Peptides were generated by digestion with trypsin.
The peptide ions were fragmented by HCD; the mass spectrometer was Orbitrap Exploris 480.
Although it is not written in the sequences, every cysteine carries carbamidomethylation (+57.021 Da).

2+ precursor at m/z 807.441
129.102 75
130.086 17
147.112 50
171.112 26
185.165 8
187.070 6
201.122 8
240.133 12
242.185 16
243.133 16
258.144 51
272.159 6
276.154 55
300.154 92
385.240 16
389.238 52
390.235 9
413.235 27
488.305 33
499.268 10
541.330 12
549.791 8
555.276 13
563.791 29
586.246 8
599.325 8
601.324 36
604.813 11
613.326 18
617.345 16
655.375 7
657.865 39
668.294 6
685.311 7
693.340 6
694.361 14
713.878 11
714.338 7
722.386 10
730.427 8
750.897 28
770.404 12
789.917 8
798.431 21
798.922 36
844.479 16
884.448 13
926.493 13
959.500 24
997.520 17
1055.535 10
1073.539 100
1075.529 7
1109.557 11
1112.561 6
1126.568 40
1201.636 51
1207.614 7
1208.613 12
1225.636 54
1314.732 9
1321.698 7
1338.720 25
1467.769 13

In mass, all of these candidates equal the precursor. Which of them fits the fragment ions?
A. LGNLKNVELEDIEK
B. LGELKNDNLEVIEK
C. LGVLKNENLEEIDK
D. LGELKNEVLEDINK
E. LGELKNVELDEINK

B

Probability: 0.99
Ion assignments: 129.102 y1-H2O+; 130.086 y1-NH3+; 147.112 y1+; 171.112 b2+; 187.070 int GE; 242.185 int LK; 243.133 int EL; 258.144 y2-H2O+; 272.159 a3+; 276.154 y2+; 300.154 b3+; 385.240 a4+; 389.238 y3+; 413.235 b4+; 488.305 y4+; 499.268 b9++; 541.330 b5+; 555.276 b10-NH3++; 563.791 b10++; 601.324 y10++; 604.813 b11-NH3++; 613.326 b11++; 617.345 y5+; 655.375 b6+; 657.865 y11++; 713.878 y12-NH3++; 722.386 y12++; 730.427 y6+; 750.897 y13++; 770.404 b7+; 798.431 precursor-H2O++; 798.922 precursor-NH3++; 844.479 y7+; 884.448 b8+; 959.500 y8+; 997.520 b9+; 1055.535 y9-H2O+; 1073.539 y9+; 1109.557 b10-NH3+; 1126.568 b10+; 1201.636 y10+; 1207.614 b11-H2O+; 1208.613 b11-NH3+; 1225.636 b11+; 1314.732 y11+; 1321.698 b12-NH3+; 1338.720 b12+; 1467.769 b13+